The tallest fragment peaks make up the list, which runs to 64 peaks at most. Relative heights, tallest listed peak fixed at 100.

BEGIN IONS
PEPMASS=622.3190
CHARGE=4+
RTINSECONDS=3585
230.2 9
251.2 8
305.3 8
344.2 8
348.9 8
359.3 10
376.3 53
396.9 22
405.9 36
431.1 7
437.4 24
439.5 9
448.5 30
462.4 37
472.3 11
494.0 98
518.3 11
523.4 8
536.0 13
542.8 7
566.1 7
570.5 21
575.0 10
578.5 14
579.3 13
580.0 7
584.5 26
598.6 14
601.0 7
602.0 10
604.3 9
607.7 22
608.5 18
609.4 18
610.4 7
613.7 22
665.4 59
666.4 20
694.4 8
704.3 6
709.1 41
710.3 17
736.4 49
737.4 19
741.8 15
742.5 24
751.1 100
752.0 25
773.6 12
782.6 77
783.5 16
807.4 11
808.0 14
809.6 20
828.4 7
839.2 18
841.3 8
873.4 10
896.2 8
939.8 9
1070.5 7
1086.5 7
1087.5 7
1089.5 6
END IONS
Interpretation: [TMT6plex]-EIHSNIFSPMDIHAFSQQR
Certainty: 99%
Other contenders: n/a
Calculated monoisotopic mass: 2485.2375 Da
Error: +3.8 ppm
Taxon: Mus musculus
Peak labels:
305.3: b3^2+
348.9: b4^2+
359.3: b1
405.9: b5^2+
431.1: y3
437.4: y7^2+
462.4: b6^2+
472.3: b2
494.0: y8^2+
518.3: y4
536.0: b7^2+
584.5: b13^3+
665.4: y5 or y11^2+
709.1: y12^2+
736.4: y6
737.4: y6 isotope
751.1: b11^2+
773.6: y13-18^2+
782.6: y13^2+
807.4: b12^2+
839.2: y14^2+
873.4: y7
896.2: y15^2+
939.8: y16^2+
1070.5: b7

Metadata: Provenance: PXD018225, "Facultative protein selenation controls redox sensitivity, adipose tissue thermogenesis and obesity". Organism: Mus musculus. Proteins were digested with trypsin. Spectra were recorded on LTQ Orbitrap Velos using CID fragmentation. Expect fragment mass errors of up to 0.5 m/z.